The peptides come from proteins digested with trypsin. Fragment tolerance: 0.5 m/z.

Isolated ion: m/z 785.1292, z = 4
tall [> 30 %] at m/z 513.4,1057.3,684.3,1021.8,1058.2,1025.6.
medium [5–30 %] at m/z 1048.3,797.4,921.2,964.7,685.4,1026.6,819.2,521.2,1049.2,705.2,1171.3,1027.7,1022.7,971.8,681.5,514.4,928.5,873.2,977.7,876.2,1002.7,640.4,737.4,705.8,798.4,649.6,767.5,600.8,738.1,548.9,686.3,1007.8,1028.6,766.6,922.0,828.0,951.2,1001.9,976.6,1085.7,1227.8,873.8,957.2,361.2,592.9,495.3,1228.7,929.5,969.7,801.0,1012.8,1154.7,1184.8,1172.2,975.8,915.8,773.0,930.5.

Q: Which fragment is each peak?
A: 361.2 is y3 +GER, 521.2 is y4 +C[Carbamidomethyl], 684.3 is y5 +Y, 797.4 is y6 +L, 928.5 is y7 +M, 1025.6 is y8 +P, 548.9 is y9^2+ +A, 828.0 is y14^2+, 921.2 is y16^2+ +GE, 977.7 is y17^2+ +I, 1154.7 is y21^2+, 876.2 is y24^3+ +AMD, 513.4 is b5, 1085.7 is b11, 1184.8 is b12 +V, 957.2 is b19^2+, 1021.8 is b20^2+ +E, 1057.3 is b21^2+ +A, 1171.3 is b23^2+ +PM, 1227.8 is b24^2+ +L, 495.3 is b5-H2O, 1048.3 is b21-H2O^2+, 514.4 is b5 M+1, 685.4 is y5 M+1, 798.4 is y6 M+1, 929.5 is y7 M+1, 1026.6 is y8 M+1

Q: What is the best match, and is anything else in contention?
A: VLNSVAMDGVVVIGEGEKDEAPMLYC[Carbamidomethyl]GER, firm

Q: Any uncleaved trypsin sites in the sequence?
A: Number missed: 1, directly after K18.

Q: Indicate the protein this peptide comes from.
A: Fructose-1,6-bisphosphatase class II (A0A499Q5H8), residues 119 to 147 (not unique: other genes encoding it, 1).

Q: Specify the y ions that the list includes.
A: y3, y4, y5, y6, y7, y8, y9, y14, y16, y17, y21 and y24.

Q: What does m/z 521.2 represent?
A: m/z 521.2: y4, the last 4 residues (CGER), charge 1+.